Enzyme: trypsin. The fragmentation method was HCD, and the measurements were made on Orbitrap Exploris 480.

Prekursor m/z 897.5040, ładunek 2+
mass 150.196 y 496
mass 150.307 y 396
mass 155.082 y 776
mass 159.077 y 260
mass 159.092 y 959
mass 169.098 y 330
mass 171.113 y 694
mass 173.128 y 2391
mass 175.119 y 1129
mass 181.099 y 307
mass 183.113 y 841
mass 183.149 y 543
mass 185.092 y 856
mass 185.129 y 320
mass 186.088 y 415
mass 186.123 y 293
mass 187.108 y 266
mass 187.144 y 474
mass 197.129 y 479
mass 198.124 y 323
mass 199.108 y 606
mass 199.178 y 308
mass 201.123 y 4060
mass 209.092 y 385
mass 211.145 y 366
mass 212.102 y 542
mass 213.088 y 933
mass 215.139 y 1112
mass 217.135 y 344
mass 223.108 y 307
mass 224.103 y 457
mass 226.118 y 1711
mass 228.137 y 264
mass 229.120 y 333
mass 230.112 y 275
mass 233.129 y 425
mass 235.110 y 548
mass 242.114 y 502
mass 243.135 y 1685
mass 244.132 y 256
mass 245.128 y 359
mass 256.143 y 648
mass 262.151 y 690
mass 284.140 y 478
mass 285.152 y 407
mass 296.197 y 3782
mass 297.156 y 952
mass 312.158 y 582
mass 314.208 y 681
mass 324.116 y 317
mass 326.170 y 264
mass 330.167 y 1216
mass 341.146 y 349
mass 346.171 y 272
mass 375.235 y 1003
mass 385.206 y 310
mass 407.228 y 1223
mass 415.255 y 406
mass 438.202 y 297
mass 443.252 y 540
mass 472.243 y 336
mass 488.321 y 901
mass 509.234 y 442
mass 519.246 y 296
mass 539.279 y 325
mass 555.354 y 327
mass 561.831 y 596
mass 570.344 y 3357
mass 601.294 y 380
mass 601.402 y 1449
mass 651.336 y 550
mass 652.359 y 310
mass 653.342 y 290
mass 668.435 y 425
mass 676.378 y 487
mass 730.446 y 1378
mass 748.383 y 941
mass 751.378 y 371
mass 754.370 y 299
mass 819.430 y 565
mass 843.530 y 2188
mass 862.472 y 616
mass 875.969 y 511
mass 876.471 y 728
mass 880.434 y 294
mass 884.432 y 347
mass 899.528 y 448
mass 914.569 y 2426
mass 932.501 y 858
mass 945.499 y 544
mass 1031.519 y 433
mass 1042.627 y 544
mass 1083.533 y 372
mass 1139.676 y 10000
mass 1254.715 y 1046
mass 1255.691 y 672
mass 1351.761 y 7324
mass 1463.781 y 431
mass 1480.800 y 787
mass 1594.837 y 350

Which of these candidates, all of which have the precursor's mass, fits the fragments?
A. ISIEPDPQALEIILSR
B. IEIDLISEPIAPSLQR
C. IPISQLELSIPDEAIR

ISIEPDPQALEIILSR (A).

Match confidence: 0.99
Ions assigned: 175.119 = y1, 262.151 = y2, 375.235 = y3, 488.321 = y4, 601.402 = y5, 730.446 = y6, 843.530 = y7, 914.569 = y8, 1042.627 = y9, 1139.676 = y10, 570.344 = y10²⁺, 1254.715 = y11, 1351.761 = y12, 676.378 = y12²⁺, 1480.800 = y13, 201.123 = b2, 314.208 = b3, 443.252 = b4, 880.434 = b8, 245.128 = y2-NH3, 561.831 = y10-NH3²⁺, 1463.781 = y13-NH3, 183.113 = b2-H2O, 296.197 = b3-H2O, 173.128 = a2, 415.255 = a4, 185.092 = int. PD-CO, 185.129 = int. AL, 198.124 = int. PQ-CO, 213.088 = int. PD, 215.139 = int. IE-CO, 226.118 = int. PQ, 243.135 = int. IE, 297.156 = int. PQA, 312.158 = int. SIE-H2O, 330.167 = int. SIE, 341.146 = int. DPQ, 509.234 = int. PDPQA, 539.279 = int. PQALE